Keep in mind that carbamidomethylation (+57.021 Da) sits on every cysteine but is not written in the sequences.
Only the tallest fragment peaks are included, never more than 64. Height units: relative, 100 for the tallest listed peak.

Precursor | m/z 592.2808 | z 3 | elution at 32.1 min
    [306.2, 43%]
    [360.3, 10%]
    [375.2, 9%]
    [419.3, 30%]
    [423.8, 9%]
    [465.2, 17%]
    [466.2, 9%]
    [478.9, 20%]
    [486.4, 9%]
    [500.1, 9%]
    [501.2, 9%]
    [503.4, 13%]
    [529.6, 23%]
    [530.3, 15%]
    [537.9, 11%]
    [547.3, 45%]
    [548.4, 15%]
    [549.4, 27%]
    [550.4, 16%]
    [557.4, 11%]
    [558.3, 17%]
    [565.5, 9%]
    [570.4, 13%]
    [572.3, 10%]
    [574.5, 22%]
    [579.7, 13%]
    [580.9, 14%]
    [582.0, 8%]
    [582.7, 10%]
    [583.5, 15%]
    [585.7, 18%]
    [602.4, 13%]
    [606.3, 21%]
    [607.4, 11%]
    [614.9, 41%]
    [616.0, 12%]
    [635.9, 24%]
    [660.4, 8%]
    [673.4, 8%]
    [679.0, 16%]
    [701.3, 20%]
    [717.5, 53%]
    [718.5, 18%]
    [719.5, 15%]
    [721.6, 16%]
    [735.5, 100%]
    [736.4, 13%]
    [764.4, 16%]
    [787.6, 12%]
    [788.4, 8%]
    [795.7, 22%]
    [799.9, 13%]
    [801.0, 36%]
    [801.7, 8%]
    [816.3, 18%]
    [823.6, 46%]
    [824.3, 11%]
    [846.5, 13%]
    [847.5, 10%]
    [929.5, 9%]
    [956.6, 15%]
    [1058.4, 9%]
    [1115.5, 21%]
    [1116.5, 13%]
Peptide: NADEAAEDLEGLQIMR
Chance of being right: 99%
Elemental formula: C72H119N21O29S
Monoisotopic mass: 1773.8203 Da
Matched intensity: 55%
Bonds covered: 12 of 15
Source protein: Flavodoxin family protein (B2M23_09710, A0AAC9QUH4)
Residues: 155-170
Species: Eubacterium limosum
Observed mass: 1773.821 Da
Order not fixed by the main ion series: N1-A2, D3-E4
Fragment annotation: 306.2 = y(2)+, 419.3 = y(3)+, 423.8 = y(7)++, 465.2 = b(9)++, 537.9 = y(9)++, 547.3 = y(4)+, 548.4 = y(4)+ 13C, 549.4 = b(11)-H2O++, 558.3 = b(11)++, 572.3 = b(6)+, 602.4 = y(10)++, 614.9 = b(12)++, 660.4 = y(5)+, 673.4 = y(12)++, 679.0 = b(13)++, 701.3 = b(7)+, 717.5 = y(6)+, 718.5 = y(6)+ 13C, 735.5 = b(14)++, 795.7 = y(14)++, 801.0 = b(15)++, 816.3 = b(8)+, 846.5 = y(7)+, 929.5 = b(9)+, 1058.4 = b(10)+, 1115.5 = b(11)+, 1116.5 = b(11)+ 13C

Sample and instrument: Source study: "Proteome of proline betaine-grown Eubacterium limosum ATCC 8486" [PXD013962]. The sample was taken from Eubacterium limosum. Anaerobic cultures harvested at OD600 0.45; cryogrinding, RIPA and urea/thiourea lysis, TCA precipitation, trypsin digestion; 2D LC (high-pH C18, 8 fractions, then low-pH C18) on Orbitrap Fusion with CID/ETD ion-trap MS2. Recorded for this sample: strain: ATCC 8486; material: cells; medium: defined medium with 50 mM proline betaine; treatment: growth substrate proline betaine. Peptides were produced with trypsin as the protease. MS/MS acquired on Orbitrap Fusion. Fragment masses are of low resolution, good to about 0.5 m/z.